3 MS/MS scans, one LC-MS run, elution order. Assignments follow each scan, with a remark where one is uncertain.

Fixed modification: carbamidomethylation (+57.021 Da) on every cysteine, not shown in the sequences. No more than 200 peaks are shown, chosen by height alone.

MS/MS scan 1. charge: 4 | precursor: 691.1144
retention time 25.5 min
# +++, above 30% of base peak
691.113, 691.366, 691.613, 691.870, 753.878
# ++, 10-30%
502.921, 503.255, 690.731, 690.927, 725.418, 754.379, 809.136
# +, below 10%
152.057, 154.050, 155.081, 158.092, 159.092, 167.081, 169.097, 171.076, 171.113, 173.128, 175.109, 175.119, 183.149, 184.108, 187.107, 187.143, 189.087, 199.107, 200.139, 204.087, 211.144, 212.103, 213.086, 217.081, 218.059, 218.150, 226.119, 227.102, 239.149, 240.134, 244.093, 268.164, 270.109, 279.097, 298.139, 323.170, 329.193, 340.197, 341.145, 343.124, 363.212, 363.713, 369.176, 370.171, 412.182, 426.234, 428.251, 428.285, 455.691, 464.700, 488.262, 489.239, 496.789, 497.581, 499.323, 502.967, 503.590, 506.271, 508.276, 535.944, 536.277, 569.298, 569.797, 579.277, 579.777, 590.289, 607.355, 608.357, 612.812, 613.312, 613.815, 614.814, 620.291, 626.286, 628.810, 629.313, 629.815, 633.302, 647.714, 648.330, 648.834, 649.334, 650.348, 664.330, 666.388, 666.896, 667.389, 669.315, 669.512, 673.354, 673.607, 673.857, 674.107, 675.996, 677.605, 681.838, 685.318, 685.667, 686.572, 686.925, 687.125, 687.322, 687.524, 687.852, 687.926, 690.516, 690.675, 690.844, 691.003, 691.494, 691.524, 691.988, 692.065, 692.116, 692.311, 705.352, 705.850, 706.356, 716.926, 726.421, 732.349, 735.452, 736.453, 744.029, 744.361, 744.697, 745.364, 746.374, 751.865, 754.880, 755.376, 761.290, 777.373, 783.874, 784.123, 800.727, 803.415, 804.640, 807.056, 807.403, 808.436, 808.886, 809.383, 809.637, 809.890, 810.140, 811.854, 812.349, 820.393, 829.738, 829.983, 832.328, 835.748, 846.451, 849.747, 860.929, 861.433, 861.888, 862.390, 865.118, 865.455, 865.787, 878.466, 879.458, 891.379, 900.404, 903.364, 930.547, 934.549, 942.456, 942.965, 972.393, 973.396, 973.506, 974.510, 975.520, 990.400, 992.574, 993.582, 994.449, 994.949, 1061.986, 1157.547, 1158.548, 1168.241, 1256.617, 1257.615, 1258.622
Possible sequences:
1. APGDSTTSDASLAQKPNKPAVPEAPIAK, 90%
Mass error: -0.3 ppm; Intensity explained: 42%; Bond coverage: 14 of 27
Interpreted peaks:
169.097  b2
200.139  y2-18
218.150  y2
226.119  b3
341.145  b4
363.212  y7^2+
363.713  y7^2+ 13C
428.285  y4
496.789  y10^2+
499.323  y5
666.388  y13^2+
666.896  y13^2+ 13C
673.354  y27^4+
673.607  y27^4+ 13C
673.857  y27^4+ 13C2
674.107  y27^4+ 13C3
691.113  prec^4+
691.366  prec^4+ 13C
691.613  prec^4+ 13C2
691.870  prec^4+ 13C3
725.418  y7
726.421  y7 13C
829.983  y16^2+
832.328  b9
865.118  y26^3+
865.455  y26^3+ 13C
865.787  y26^3+ 13C2
903.364  b10
972.393  b11-18
973.396  b11-18 13C
990.400  b11
992.574  y10
993.582  y10 13C
Probably mixed in: EKPAQDPLYDVPNASGGQAGGPQRPGR (4+, m/z 691.34): y1 175.119, y3 329.193, b4 426.234, b6 669.315, b8 879.458, b10 1157.547, b11 1256.617

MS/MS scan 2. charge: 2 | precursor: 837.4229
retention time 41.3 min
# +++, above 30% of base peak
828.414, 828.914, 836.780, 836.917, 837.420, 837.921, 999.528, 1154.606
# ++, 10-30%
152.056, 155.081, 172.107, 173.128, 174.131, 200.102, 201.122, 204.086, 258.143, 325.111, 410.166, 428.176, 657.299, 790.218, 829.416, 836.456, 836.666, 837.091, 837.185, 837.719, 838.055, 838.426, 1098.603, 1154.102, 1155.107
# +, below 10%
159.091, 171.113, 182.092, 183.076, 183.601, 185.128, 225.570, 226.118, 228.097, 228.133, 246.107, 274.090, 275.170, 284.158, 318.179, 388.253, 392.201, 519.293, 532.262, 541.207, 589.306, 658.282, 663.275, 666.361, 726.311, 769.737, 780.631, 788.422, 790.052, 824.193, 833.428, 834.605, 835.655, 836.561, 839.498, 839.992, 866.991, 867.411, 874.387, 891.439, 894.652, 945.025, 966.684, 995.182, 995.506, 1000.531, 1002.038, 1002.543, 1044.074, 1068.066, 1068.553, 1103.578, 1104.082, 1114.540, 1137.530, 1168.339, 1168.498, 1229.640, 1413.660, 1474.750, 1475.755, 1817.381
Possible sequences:
1. QASGTMVYGLFMLQK, 99%
Mass error: -0.3 ppm; Intensity explained: 42%; Bond coverage: 8 of 14
Interpreted peaks:
172.107  a2
182.092  b2-18
183.076  b2-17
200.102  b2
228.097  internal SGT-18
246.107  internal SGT
258.143  y2-17
275.170  y2
318.179  internal GLF
388.253  y3
392.201  internal LFM
428.176  b5-17
519.293  y4
657.299  b7-18
658.282  b7-17
666.361  y5
828.414  prec-18^2+
828.914  prec-18^2+ 13C
829.416  prec-18^2+ 13C2
837.420  prec^2+
837.921  prec^2+ 13C
838.426  prec^2+ 13C2
999.528  y8
1000.531  y8 13C
1098.603  y9
1137.530  b11-18
1229.640  y10

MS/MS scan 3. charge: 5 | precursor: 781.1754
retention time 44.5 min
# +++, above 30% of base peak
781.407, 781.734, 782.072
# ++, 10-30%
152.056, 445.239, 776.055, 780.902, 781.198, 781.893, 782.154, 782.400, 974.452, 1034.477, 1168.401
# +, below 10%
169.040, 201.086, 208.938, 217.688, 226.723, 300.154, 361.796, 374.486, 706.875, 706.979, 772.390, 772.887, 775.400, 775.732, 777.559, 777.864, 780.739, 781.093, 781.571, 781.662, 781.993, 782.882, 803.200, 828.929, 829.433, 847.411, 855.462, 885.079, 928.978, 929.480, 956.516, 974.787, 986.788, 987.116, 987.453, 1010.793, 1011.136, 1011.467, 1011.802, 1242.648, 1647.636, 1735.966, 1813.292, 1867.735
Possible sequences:
1. ISSIQATTAAGSGHPTSCCSAAEIMAVLFFHTMRYK, 60%
Interpreted peaks:
706.875  y11^2+
772.390  y12^2+
772.887  y12^2+ 13C
777.559  prec-18^5+
828.929  y13^2+
829.433  y13^2+ 13C
855.462  b9-18
928.978  y15^2+
929.480  y15^2+ 13C
986.788  y26^3+
987.116  y26^3+ 13C
987.453  y26^3+ 13C2
1242.648  y9

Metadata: The sample was digested using trypsin. These are HCD spectra.